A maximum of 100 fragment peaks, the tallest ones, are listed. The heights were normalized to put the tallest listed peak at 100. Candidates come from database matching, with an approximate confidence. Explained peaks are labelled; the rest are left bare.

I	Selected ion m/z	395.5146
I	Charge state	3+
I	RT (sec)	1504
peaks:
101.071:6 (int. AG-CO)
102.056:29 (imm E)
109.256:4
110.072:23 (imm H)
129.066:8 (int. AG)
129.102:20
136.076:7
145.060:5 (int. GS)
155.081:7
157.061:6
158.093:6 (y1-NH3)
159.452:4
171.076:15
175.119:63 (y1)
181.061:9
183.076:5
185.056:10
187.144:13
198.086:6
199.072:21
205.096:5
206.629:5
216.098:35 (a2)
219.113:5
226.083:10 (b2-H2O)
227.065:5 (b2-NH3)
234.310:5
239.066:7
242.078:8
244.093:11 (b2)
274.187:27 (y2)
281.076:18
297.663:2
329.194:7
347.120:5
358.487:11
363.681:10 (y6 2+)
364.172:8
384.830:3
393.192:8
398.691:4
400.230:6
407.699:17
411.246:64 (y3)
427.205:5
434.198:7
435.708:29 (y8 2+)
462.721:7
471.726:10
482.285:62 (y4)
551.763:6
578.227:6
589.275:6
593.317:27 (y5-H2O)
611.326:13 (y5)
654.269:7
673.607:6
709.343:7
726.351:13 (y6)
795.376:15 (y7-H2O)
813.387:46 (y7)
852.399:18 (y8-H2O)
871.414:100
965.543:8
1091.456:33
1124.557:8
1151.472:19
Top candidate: NEAGSDEAHVR
Chance of being right: 99%
Mods: none; Explained intensity: 52%; Backbone bonds with an ion: 9 of 10

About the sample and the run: The sample originates from Drosophila melanogaster. Experimental condition: strain: w1118; material: sperm from seminal vesicles; time: 7 days old; medium: cornmeal medium. Proteins were proteolysed with trypsin. Acquired on Q Exactive.